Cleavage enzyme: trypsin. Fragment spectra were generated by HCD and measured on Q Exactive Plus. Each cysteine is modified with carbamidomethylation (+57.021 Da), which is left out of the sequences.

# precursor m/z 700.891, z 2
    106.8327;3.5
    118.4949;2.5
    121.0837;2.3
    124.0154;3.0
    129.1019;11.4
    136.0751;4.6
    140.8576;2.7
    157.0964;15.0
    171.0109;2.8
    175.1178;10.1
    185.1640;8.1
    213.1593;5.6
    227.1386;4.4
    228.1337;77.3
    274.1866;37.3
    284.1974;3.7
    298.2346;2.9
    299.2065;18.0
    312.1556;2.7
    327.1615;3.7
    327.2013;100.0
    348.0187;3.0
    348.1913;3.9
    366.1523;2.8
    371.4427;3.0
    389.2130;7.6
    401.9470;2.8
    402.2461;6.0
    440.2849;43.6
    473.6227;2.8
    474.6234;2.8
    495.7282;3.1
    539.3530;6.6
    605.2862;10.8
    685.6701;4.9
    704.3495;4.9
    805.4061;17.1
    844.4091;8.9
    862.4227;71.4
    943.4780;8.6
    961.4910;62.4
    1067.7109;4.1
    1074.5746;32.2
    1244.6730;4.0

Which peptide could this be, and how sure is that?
{"(+43.01)-IAVIVGTVTDDVR": 0.90}

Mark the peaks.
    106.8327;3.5 ?
    118.4949;2.5 ?
    121.0837;2.3 ?
    124.0154;3.0 ?
    129.1019;11.4 a1
    136.0751;4.6 ?
    140.8576;2.7 ?
    157.0964;15.0 b1
    171.0109;2.8 ?
    175.1178;10.1 y1
    185.1640;8.1 VI-CO internal
    213.1593;5.6 VI internal
    227.1386;4.4 ?
    228.1337;77.3 b2
    274.1866;37.3 y2
    284.1974;3.7 AVI internal
    298.2346;2.9 ?
    299.2065;18.0 a3
    312.1556;2.7 ?
    327.1615;3.7 ?
    327.2013;100.0 b3
    348.0187;3.0 ?
    348.1913;3.9 ?
    366.1523;2.8 ?
    371.4427;3.0 ?
    389.2130;7.6 y3
    401.9470;2.8 ?
    402.2461;6.0 ?
    440.2849;43.6 b4
    473.6227;2.8 ?
    474.6234;2.8 ?
    495.7282;3.1 ?
    539.3530;6.6 b5
    605.2862;10.8 y5
    685.6701;4.9 ?
    704.3495;4.9 y6
    805.4061;17.1 y7
    844.4091;8.9 y8-H2O
    862.4227;71.4 y8
    943.4780;8.6 y9-H2O
    961.4910;62.4 y9
    1067.7109;4.1 ?
    1074.5746;32.2 y10
    1244.6730;4.0 y12

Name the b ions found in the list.
b1, b2, b3, b4 and b5.

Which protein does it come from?
Large ribosomal subunit protein uL15/eL18 domain-containing protein (AXG93_2782s1060, A0A176WTB9), residues 107 to 119 (not unique: other genes encoding it, 1).

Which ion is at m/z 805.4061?
Ion y7 is the peak at m/z 805.4061: the last 7 residues (TVTDDVR), charge 1+.